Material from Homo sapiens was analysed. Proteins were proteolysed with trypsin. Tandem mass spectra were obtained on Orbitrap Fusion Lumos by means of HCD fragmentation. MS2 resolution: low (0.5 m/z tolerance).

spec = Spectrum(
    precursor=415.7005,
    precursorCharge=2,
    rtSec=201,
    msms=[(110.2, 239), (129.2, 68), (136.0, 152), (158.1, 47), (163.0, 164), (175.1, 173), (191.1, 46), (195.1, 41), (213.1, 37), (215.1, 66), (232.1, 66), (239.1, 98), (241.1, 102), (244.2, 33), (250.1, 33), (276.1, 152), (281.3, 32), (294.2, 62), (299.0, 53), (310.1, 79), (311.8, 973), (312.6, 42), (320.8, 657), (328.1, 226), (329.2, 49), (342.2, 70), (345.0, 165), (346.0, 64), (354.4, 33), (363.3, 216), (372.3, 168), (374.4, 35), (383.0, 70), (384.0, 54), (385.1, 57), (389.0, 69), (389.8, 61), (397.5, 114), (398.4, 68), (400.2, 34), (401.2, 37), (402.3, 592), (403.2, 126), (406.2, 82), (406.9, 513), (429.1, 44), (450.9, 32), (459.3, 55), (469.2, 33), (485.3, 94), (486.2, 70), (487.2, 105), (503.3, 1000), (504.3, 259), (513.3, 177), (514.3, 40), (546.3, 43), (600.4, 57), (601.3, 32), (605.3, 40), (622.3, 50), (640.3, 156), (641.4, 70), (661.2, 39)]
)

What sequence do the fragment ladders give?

The precursor ion (m/z 415.7005, charge 2+) has a neutral mass of 829.386 Da.

y ions in order from the C-terminus, measured from water plus a proton (19.018):
y1 175.1: +156.1 = R
y2 232.1: +57.0 = G
y3 345.0: +112.9 = L/I
y4 402.3: +57.3 = G
y5 503.3: +101.0 = T
y6 640.3: +137.0 = H
End of the y ladder to MH+: 190.1 = an open gap

Stepping through the b ions from the N-terminus, beginning from a proton (1.007):
b? 191.1: +190.1 = an open gap
b? 328.1: +137.0 = H
b? 429.1: +101.0 = T

Combined: <gap 190.1>HTGLGR. These steps give only the mass of each gap. Leu and Ile weigh the same, so both are written L.

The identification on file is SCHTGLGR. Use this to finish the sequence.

190.1 = SC (calculated 190.041)
Whole peptide: calculated 829.386 Da, measured 829.386.

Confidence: high
Annotation: y1-NH3+ = 158.1, a2+ = 163.0, y1+ = 175.1, b2+ = 191.1, y2+ = 232.1, b3-H2O+ = 310.1, y6-H2O++ = 311.8, y6++ = 320.8, b3+ = 328.1, y3+ = 345.0, y7-H2O++ = 363.3, y7++ = 372.3, y4+ = 402.3, y4+ M+1 = 403.2, prec-H2O++ = 406.9, b4+ = 429.1, y5-H2O+ = 485.3, y5+ = 503.3, y5+ M+1 = 504.3, y6-H2O+ = 622.3, y6+ = 640.3, y6+ M+1 = 641.4